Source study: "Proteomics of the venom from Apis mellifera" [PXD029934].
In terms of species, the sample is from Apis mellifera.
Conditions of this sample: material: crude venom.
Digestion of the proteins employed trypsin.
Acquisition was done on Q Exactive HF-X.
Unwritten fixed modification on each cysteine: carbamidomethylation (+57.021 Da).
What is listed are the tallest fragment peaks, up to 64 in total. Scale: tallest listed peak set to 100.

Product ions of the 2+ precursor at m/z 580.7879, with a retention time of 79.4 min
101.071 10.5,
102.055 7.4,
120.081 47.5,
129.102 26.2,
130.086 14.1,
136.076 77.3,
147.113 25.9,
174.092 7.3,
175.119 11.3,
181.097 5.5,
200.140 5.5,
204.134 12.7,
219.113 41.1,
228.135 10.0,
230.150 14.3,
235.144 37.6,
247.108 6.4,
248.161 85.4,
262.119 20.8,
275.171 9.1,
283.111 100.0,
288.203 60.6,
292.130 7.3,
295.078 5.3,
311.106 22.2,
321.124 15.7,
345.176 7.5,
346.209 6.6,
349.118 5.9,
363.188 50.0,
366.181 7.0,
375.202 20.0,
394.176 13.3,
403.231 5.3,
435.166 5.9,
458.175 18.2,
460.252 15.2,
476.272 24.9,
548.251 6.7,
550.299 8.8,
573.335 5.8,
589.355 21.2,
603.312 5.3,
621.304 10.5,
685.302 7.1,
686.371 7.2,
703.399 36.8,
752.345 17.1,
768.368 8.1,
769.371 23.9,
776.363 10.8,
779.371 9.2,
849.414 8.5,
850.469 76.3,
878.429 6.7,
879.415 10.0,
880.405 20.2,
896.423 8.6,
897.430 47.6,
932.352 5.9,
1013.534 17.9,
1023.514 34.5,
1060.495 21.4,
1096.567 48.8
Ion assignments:
  120.081 F immonium
  129.102 y1-18
  130.086 y1-17
  136.076 Y immonium
  147.113 y1
  200.140 int. NL-28
  228.135 int. NL
  230.150 y2-18
  247.108 b2-64
  248.161 y2
  262.119 int. FN
  283.111 a2
  311.106 b2
  345.176 y3-18
  363.188 y3
  375.202 int. FNL
  394.176 b3-64
  458.175 b3
  476.272 y4
  589.355 y5
  621.304 b5-64
  685.302 b5
  686.371 y6-17
  703.399 y6
  849.414 b7-64
  850.469 y7
  1013.534 y8
What it could be: {"M[Oxidation]YFNLIDTK": "almost certain"}
Precursor error: +2.5 ppm
Intensity explained: 57%
Cleavages seen: 8 of 8
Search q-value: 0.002
Observed mass: 1159.561 Da
Order not shown by the fragments: none